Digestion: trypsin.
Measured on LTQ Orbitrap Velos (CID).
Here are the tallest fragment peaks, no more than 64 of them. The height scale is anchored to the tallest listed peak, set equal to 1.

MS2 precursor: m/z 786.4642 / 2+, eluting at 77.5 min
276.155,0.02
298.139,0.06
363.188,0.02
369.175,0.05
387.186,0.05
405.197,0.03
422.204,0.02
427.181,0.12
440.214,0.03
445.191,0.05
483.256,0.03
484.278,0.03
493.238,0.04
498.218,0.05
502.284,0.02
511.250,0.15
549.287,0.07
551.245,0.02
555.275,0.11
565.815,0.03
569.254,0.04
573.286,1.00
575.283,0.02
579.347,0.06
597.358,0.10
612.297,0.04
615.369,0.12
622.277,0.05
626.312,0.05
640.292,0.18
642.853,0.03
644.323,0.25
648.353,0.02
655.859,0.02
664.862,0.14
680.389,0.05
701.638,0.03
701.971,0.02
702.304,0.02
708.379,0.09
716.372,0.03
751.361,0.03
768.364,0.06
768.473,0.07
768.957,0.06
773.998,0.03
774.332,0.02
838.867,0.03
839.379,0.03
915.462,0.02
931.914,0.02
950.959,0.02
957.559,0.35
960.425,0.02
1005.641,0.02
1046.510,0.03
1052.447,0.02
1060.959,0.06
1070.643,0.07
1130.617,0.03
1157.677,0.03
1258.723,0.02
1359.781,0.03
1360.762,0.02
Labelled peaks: 957.559 y9+ | 615.369 b6+ | 597.358 b6-H2O+ | 549.287 y5+ | 1070.643 y10+ | 579.347 y11++ | 680.389 y13++ | 1359.781 y13+ | 1157.677 y11+ | 484.278 b5-H2O+ | 1005.641 b10-H2O+ | 648.353 y6+ | 276.155 y2+ | 502.284 b5+ | 363.188 y3+ | 1258.723 y12+
Possible identities:
#1 VITTSLPVLVSVSEK (confidence 99%)
Elemental formula: C71H126N16O23
Theoretical neutral mass: 1570.9182 Da
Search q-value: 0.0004
Observed mass: 1570.914 Da